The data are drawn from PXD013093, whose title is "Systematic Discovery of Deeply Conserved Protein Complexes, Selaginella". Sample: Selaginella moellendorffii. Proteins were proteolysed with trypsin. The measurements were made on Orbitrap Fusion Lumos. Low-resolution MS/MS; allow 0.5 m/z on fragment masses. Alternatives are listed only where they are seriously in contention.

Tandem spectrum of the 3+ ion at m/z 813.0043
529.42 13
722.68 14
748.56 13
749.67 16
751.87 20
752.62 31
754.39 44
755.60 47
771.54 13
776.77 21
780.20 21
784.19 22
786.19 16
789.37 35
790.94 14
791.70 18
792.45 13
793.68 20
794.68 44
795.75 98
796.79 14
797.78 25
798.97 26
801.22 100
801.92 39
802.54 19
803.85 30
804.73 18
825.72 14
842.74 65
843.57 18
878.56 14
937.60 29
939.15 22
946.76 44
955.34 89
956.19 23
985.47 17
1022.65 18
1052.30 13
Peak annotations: [(791.70, "y6+"), (878.56, "y7+"), (1022.65, "y9+"), (755.60, "y15++"), (798.97, "y16++"), (842.74, "y17++"), (955.34, "y20++"), (529.42, "b5+"), (754.39, "b8+"), (985.47, "b11+"), (751.87, "b17++")]
ID: VGEENPGASSGGGDSNSGSTQEEER (very likely, 90%)
PTMs: none; Formula: C92H145N31O47; Explained intensity: 32%; Backbone bonds with an ion: 9 of 24; Protein match: Heat shock 70 kDa protein 17 (SELMODRAFT_443553, D8S265); Measured neutral mass: 2435.991 Da